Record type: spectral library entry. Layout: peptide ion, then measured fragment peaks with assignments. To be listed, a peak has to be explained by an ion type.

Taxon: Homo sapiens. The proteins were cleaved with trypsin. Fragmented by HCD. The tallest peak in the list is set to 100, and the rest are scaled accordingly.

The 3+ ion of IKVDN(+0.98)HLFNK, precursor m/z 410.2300
110.072 7 imm. H
120.082 5 imm. F
129.103 100 y1-H2O
130.087 9 y1-NH3
147.113 9 y1
187.109 3 int(VD-CO)
215.104 3 int(VD)
242.188 3 b2
244.130 6 y2-NH3
251.152 2 int(HL)
253.095 5 int(N(+0.98)H)
261.158 13 y2
262.121 2 int(FN)
329.688 6 y5^2
343.200 2 int(KVD)
366.180 3 int(N(+0.98)HL)
368.121 8 int(DN(+0.98)H)
387.203 10 y6^2
408.226 14 y3
444.716 10 y7^2
456.286 2 b4
458.228 4 int(KVDN(+0.98))
467.192 7 int(VDN(+0.98)H)
481.207 8 int(DN(+0.98)HL)
485.243 7 y8-H2O^2
494.251 29 y8^2
513.251 2 int(N(+0.98)HLF)
521.311 11 y4
549.297 4 y9-H2O^2
549.787 7 y9-NH3^2
558.299 15 y9^2
658.372 7 y5
680.378 1 a6
708.371 8 b6
773.398 7 y6
870.421 2 y7-H2O
871.401 4 y7-NH3
888.424 14 y7
987.493 7 y8
Est. probability: 99%

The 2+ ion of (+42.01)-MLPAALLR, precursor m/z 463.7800
141.102 8 int(PA-CO)
146.063 3 a1
169.097 9 int(PA)
174.058 5 b1
175.119 6 y1
240.134 6 int(PAA)
271.176 2 y2-NH3
287.141 4 b2
288.202 3 y2
320.710 70 y6^2
353.217 4 int(LPAA)
377.249 2 y7^2
401.287 4 y3
466.302 1 int(PAALL)
472.323 26 y4
543.360 33 y5
623.385 3 y6-NH3
640.413 100 y6
753.493 7 y7
Est. probability: 90%

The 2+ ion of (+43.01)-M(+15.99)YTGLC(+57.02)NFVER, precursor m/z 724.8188
120.081 7 imm. F
133.043 7 imm. C(cam)
136.075 25 imm. Y
163.053 16 a1
175.118 43 y1
191.048 100 b1
247.108 4 int(YT-H2O)
265.117 4 int(YT)
275.079 5 int(C(+57.02)N)
304.161 15 y2
326.118 4 a2
354.110 16 b2
403.229 7 y3
422.151 5 int(C(+57.02)NF)
494.166 4 b4-H2O
550.292 15 y4
664.336 24 y5
824.370 50 y6
937.441 15 y7
994.474 74 y8
1095.511 26 y9
1258.569 25 y10
Est. probability: 99%